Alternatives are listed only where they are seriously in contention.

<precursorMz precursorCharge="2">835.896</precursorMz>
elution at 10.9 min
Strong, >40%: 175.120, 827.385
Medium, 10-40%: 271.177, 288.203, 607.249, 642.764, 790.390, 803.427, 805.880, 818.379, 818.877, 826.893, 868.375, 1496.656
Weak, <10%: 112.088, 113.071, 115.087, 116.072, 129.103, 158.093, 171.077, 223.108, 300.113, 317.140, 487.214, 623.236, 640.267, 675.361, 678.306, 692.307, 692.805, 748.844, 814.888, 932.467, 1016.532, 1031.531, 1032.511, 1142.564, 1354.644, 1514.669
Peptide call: C[Carbamidomethyl]RH[Carbamidomethyl]EVEQGC[Carbamidomethyl]AVLR (prob. 70%)
Neutral mass: 1669.777 Da
Assignments: {"imm R-NH3": 112.09, "y1-NH3": 158.09, "y1": 175.12, "y2-NH3": 271.18, "y2": 288.20, "b2-NH3": 300.11, "b2": 317.14, "b9 2+": 607.25, "b4-NH3": 623.24, "b4": 640.27, "b10 2+": 642.76, "y6": 675.36, "b11 2+": 692.31, "b11 2+ M+1": 692.81, "b12 2+": 748.84, "y7": 803.43, "precursor-H2O 2+": 826.89, "precursor-NH3 2+": 827.39, "b6": 868.38, "y8": 932.47, "y9": 1031.53, "y10-H2O": 1142.56, "y11": 1354.64, "b12": 1496.66}

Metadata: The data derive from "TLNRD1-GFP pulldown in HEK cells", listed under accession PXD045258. This sample is of Homo sapiens origin. Recorded for this sample: strain: HEK293T; material: cell lysate; genotype: transient expression of GFP-TLNRD1; treatment: GFP-TLNRD1 bait; medium: DMEM with 10% fetal bovine serum; extract: GFP-Trap pulldown. Peptides were produced with trypsin as the protease. For these measurements the instrument was Orbitrap Fusion Lumos and fragmentation was done by HCD.